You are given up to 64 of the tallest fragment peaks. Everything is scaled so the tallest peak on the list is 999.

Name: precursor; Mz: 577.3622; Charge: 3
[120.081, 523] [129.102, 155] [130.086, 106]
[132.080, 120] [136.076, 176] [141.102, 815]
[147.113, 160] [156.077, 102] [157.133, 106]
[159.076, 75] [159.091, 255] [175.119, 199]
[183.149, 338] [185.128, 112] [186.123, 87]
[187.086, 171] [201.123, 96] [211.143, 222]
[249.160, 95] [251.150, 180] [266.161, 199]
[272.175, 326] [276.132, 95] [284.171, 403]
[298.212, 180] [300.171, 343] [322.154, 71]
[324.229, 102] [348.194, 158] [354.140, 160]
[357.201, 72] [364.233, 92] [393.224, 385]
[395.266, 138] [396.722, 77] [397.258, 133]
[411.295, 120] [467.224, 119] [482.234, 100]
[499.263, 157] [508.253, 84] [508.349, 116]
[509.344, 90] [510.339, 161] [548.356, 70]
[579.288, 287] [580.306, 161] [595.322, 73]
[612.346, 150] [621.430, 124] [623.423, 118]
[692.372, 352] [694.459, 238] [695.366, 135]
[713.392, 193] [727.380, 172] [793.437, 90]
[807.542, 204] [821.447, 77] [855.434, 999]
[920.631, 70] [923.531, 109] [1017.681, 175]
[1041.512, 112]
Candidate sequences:
#1 [Carbamidomethyl]-KQANLTPLLAILLHK - moderate, 70%
#2 K[Carbamidomethyl]QANLTPLLAILLHK - very low, 15%
Source protein: Uncharacterized protein YbiB (ybiB, P30177) | Observed mass: 1729.065 Da
Peak annotations for the first candidate:
m/z 284.171: y2
m/z 694.459: y6
m/z 807.542: y7
m/z 266.161: y2-H2O
m/z 713.392: b6
m/z 298.212: internal-LLA
m/z 1017.681: y9
m/z 510.339: y4
m/z 147.113: y1
m/z 348.194: b6-H2O++
m/z 499.263: b4
m/z 129.102: y1-H2O
m/z 612.346: b5
m/z 395.266: internal-PLLA
m/z 397.258: y3
m/z 621.430: internal-PLLAIL
m/z 411.295: internal-LLAI
m/z 623.423: y5
m/z 508.349: internal-PLLAI
m/z 923.531: b8
m/z 130.086: y1-NH3
m/z 324.229: internal-PLL
m/z 482.234: b4-NH3
m/z 364.233: internal-LLH
m/z 509.344: y9++
m/z 186.123: b1
m/z 396.722: b7-H2O++
m/z 595.322: b5-NH3
m/z 357.201: b6++
m/z 920.631: y8

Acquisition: The origin of the sample is Escherichia coli. Proteins were digested with trypsin. Instrument and fragmentation method: Q Exactive, HCD.